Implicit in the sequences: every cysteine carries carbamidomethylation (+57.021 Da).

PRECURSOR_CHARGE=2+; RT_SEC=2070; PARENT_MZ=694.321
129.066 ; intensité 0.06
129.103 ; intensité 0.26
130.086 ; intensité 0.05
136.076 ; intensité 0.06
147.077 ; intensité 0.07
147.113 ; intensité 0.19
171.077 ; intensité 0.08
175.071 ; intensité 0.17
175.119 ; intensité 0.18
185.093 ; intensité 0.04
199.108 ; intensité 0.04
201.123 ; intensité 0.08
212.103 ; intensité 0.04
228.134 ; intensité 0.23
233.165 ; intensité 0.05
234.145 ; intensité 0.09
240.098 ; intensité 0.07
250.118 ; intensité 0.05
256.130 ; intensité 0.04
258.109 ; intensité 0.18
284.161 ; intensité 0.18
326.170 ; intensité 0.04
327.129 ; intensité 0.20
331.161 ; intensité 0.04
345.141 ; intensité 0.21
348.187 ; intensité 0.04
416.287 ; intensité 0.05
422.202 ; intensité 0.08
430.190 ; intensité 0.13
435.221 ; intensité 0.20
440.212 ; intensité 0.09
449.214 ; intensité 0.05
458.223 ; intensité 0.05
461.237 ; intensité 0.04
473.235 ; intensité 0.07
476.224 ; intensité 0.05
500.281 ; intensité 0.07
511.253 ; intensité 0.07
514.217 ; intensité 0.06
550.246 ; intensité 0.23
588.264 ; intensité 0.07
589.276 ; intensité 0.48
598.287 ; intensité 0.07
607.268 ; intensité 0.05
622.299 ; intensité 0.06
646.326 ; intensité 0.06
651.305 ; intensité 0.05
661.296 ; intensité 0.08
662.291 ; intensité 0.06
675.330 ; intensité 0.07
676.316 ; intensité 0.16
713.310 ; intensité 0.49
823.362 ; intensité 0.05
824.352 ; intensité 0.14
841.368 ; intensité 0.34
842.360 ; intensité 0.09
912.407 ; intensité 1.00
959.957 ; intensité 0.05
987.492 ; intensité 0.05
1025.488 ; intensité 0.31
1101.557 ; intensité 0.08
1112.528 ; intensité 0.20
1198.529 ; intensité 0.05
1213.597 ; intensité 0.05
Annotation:
| m/z | ion |
|---|---|
| 912.407 | y(8) |
| 713.310 | y(6) |
| 841.368 | y(7) |
| 1025.488 | y(9) |
| 129.103 | y(1)-H2O |
| 550.246 | y(5) |
| 345.141 | b(4)-H2O |
| 1112.528 | y(10) |
| 435.221 | y(4) |
| 147.113 | y(1) |
| 258.109 | b(3)-H2O |
| 175.071 | b(2) |
| 234.145 | y(2) |
| 201.123 | internal SL |
| 147.077 | a(2) |
| 598.287 | y(11)-H2O++ |
| 675.330 | b(7) |
| 136.076 | imm(Y) |
| 823.362 | y(7)-H2O |
| 130.086 | y(1)-NH3 |
| 458.223 | b(5)-H2O |
| 348.187 | y(3) |
| 331.161 | y(3)-NH3 |
Proposed sequence: SSTSLAQYDSNSK [firm, 99%]
PTMs: none; Calculated mass: 1386.6263 Da; Share of listed intensity explained: 55%; Source protein: Cytoplasmic tyrosine-protein kinase BMX (BMX, P51813); Location: 209-221; Taxon: Homo sapiens; Neutral mass: 1386.627 Da; Residues the ladder does not order: none

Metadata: The sample was sourced from Homo sapiens. Fragmentation was done with HCD.